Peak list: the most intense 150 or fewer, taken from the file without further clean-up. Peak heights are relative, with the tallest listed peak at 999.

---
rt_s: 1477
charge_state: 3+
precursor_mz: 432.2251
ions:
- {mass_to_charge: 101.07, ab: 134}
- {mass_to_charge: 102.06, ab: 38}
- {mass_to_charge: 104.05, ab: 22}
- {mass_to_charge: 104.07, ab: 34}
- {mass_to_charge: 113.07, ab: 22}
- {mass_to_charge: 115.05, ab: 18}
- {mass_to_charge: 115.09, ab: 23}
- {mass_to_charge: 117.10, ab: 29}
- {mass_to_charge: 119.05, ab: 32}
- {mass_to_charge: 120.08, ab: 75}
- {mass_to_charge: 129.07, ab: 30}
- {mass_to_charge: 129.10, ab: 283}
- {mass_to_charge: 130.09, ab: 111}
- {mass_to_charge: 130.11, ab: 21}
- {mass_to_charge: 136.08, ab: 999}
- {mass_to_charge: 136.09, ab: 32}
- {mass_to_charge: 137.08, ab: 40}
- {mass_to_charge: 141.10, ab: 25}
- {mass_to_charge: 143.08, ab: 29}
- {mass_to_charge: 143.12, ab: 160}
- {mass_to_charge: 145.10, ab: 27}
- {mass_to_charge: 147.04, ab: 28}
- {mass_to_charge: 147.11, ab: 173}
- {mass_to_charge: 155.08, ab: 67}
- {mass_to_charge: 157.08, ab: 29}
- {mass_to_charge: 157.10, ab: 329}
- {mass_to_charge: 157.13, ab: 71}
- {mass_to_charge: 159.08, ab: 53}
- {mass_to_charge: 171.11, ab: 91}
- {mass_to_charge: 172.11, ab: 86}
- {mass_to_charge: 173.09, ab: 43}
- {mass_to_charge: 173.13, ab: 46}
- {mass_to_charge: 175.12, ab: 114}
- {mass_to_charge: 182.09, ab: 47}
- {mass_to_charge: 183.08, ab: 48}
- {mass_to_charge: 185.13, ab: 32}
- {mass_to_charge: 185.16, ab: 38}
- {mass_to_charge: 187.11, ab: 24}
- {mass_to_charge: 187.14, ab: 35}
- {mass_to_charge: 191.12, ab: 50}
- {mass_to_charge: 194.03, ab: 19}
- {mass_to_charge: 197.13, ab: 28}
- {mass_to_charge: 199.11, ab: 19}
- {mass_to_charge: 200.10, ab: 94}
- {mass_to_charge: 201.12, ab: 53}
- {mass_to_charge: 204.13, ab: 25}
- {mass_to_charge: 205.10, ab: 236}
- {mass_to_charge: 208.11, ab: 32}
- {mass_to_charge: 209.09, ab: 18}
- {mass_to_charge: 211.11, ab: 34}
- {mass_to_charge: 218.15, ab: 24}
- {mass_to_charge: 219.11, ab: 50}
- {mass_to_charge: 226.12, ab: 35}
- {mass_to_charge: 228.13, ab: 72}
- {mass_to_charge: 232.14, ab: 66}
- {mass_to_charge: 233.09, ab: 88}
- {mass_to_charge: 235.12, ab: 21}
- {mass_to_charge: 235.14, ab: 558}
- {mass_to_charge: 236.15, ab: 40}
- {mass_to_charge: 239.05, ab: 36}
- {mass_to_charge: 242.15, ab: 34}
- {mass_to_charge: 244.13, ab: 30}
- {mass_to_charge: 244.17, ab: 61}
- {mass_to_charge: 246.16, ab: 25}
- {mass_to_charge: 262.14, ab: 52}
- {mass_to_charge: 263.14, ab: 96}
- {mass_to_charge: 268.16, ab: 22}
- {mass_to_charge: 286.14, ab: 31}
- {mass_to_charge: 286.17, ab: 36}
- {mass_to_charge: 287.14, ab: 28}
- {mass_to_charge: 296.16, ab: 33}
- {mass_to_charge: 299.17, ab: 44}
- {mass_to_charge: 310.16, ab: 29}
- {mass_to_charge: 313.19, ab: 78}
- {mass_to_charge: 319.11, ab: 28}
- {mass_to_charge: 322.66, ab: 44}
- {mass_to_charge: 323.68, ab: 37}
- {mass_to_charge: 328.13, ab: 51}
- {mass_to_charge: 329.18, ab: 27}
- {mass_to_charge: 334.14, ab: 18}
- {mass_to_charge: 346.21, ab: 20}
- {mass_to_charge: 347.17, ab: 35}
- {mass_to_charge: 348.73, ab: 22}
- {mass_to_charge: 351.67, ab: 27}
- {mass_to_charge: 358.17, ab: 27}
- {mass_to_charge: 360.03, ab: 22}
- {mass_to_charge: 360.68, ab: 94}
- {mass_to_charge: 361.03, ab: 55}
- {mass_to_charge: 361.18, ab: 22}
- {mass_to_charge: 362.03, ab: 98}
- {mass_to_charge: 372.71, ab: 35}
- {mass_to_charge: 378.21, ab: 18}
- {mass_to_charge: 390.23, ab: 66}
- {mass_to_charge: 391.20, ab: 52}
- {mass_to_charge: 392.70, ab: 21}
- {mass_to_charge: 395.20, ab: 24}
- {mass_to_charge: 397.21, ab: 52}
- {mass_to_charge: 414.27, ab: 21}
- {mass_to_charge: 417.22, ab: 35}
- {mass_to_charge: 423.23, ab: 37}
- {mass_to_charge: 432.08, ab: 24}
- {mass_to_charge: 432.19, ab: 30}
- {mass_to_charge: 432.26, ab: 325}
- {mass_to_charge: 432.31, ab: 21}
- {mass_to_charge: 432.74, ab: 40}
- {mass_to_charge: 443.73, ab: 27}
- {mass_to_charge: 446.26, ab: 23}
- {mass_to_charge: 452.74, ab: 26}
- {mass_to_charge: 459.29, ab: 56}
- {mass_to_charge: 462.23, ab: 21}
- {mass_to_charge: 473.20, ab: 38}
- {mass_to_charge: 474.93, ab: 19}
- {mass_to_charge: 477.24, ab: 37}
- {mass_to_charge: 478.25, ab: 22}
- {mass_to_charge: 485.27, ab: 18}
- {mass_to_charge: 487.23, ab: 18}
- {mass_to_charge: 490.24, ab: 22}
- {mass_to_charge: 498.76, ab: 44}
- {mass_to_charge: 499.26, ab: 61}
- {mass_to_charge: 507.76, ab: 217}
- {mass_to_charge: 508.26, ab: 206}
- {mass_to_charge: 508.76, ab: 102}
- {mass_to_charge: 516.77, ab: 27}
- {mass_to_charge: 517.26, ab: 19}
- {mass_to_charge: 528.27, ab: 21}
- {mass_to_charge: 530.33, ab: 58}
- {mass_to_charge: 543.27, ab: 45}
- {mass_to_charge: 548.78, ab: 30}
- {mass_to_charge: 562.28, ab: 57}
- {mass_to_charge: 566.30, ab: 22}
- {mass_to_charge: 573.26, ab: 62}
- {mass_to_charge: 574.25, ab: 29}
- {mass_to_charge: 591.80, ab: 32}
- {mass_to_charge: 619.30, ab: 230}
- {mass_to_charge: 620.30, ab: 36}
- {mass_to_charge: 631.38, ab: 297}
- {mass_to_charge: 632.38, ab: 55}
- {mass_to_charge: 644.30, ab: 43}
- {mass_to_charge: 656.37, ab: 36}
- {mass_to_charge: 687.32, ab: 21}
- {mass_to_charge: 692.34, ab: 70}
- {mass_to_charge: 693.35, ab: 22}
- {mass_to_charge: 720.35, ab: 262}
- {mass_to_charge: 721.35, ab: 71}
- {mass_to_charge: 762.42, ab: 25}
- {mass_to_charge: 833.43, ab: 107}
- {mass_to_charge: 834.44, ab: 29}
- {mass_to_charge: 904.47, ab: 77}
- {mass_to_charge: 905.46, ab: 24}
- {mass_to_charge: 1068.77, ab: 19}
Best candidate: YVQALTGGDKDK, probability 0.99
Elemental formula: C56H91N15O20 | Calculated mass: 1293.6565 Da | Precursor mass error: -2.3 ppm | Bond coverage: 10 of 11 | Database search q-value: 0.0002
Fragment assignments:
101.07  immonium Q
115.05  int GG
129.10  y1-18
130.09  y1-17
130.11  y1-18 M+1
136.08  immonium Y
137.08  immonium Y M+1
147.11  y1
157.13  int AL-28
159.08  int TG
172.11  int QA-28
185.13  int AL
187.11  y3-17(2+)
200.10  int QA
228.13  int VQ
235.14  a2
236.15  a2 M+1
244.13  y2-18
262.14  y2
263.14  b2
268.16  int ALT-18
286.17  int ALT
299.17  int VQA
310.16  y6(2+)
313.19  int QAL
329.18  int LTGG
351.67  y7-18(2+)
360.68  y7(2+)
361.18  y7(2+) M+1
390.23  y3
391.20  b3
417.22  y8(2+)
452.74  y9(2+)
462.23  b4
507.76  y10-18(2+)
508.26  b10-18(2+)
508.76  b10-18(2+) M+1
516.77  y10(2+)
517.26  b10(2+)
562.28  y5
566.30  y11(2+)
619.30  y6
620.30  y6 M+1
720.35  y7
721.35  y7 M+1
833.43  y8
834.44  y8 M+1
904.47  y9
Likely interfering peptide: TMTALQAK, charge 2, m/z 432.24; its peaks: y2 218.15, b2 233.09, b3 334.14, y3 346.21, y4 459.29, y5 530.33, y6 631.38, y7 762.42

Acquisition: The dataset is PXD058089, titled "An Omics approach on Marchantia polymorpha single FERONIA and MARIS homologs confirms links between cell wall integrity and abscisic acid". The sample was obtained from Marchantia polymorpha. Protease: trypsin. Mass spectrometer Q Exactive Plus, fragmentation HCD.